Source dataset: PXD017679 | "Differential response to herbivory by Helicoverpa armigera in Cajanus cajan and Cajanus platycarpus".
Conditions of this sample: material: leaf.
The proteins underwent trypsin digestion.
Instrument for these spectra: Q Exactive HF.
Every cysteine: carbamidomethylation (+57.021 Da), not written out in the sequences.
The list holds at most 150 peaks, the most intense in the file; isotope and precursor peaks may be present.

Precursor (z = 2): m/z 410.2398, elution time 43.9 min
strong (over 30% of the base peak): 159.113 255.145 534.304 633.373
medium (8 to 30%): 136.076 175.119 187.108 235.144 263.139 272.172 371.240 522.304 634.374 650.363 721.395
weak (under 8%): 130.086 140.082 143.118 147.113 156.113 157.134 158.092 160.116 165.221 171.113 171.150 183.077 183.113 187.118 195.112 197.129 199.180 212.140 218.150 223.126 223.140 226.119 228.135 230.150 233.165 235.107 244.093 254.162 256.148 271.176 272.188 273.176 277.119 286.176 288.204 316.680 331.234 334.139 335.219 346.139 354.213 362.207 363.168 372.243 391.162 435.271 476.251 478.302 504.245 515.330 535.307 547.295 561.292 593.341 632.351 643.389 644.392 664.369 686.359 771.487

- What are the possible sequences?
  SVVYVPR
Estimated probability: 99%

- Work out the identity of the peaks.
  immonium Y: 136.076
y1-NH3: 158.092
a2: 159.113
a2+i: 160.116
y1: 175.119
b2: 187.108
int(VP): 197.129
int(VY-CO): 235.144
y2-H2O: 254.162
y2-NH3: 255.145
y2-NH3+i: 256.148
int(VY): 263.139
y2: 272.172
y2+i: 273.176
b3: 286.176
y3-NH3: 354.213
int(VVY): 362.207
y3: 371.240
y3+i: 372.243
y4: 534.304
y4+i: 535.307
y5: 633.373
y5+i: 634.374

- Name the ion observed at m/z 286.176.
  m/z 286.176 is identified as b3, representing the first 3 residues (SVV), charge 1+.

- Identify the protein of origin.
  Uncharacterized protein (KK1_007601, A0A151U6L0), residues 135 to 141.

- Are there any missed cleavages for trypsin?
  No missed cleavages.

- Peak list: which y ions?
  y1, y2, y3, y4 and y5.